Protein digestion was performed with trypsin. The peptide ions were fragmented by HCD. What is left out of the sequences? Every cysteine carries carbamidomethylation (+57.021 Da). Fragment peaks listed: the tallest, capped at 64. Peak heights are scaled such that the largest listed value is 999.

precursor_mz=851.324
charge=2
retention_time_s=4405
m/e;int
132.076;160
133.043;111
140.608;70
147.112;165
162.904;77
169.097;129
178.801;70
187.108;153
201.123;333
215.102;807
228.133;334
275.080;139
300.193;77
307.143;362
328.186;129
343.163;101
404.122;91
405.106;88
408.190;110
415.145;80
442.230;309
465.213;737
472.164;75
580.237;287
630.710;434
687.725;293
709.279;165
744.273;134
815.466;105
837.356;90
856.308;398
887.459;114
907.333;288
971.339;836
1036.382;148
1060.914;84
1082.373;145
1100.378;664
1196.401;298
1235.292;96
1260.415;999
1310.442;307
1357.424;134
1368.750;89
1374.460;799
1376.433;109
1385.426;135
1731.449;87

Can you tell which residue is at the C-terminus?
Residue: lysine (K).

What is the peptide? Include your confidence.
VDINCEDM[+15.9949]EDGTCK - confident

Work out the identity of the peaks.
133.043 = imm(C(cam)), 147.112 = y(1), 187.108 = a(2), 215.102 = b(2), 228.133 = int IN, 275.080 = int NC, 300.193 = a(3), 307.143 = y(2), 328.186 = b(3), 343.163 = int DIN, 404.122 = int NCE, 405.106 = int CED, 408.190 = y(3), 442.230 = b(4), 465.213 = y(4), 580.237 = y(5), 630.710 = y(10)(2+), 687.725 = y(11)(2+), 709.279 = y(6), 744.273 = y(12)(2+), 856.308 = y(7), 971.339 = y(8), 1036.382 = y(9)-64, 1082.373 = y(9)-18, 1100.378 = y(9), 1260.415 = y(10), 1357.424 = y(11)-17, 1374.460 = y(11)